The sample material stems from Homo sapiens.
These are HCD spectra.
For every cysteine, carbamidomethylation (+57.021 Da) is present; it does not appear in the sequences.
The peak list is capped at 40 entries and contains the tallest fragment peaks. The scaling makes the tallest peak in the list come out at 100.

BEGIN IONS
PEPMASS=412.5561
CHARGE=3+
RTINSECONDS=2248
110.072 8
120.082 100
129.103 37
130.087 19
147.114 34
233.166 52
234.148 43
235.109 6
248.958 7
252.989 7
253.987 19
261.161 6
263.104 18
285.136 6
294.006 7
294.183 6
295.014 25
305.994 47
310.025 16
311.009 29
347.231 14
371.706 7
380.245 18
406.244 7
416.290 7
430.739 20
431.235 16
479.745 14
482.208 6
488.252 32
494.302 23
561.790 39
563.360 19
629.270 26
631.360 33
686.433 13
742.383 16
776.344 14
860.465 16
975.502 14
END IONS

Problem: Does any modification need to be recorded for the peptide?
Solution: No, none to report.

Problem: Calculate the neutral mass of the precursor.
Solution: 1234.646 Da, where the mass equals 3 times (m/z − 1.00728).

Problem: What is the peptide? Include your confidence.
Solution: LFDTQHFISK [0.99]

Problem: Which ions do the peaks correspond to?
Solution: 120.082 [F immonium], 233.166 [a2], 234.148 [y2], 561.790 [y9^2], 129.103 [y1-H2O], 147.114 [y1], 631.360 [y5], 488.252 [y8^2], 494.302 [y4], 430.739 [y7^2], 130.087 [y1-NH3], 263.104 [int(FD)], 742.383 [y6-NH3], 860.465 [y7], 479.745 [y8-NH3^2], 347.231 [y3], 975.502 [y8], 110.072 [H immonium], 371.706 [y6-NH3^2], 235.109 [int(FD-CO)], 285.136 [int(HF)], 261.161 [b2]

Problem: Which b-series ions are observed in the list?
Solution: b2.

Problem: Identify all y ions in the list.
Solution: y1, y2, y3, y4, y5, y7, y8 and y9.

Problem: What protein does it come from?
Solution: HEAT repeat-containing protein 1 (HEATR1, Q9H583), residues 2004 to 2013.

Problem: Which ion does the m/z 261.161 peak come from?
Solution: Ion: b2. m/z: 261.161. Corresponds to the first 2 residues (LF), charge 1+.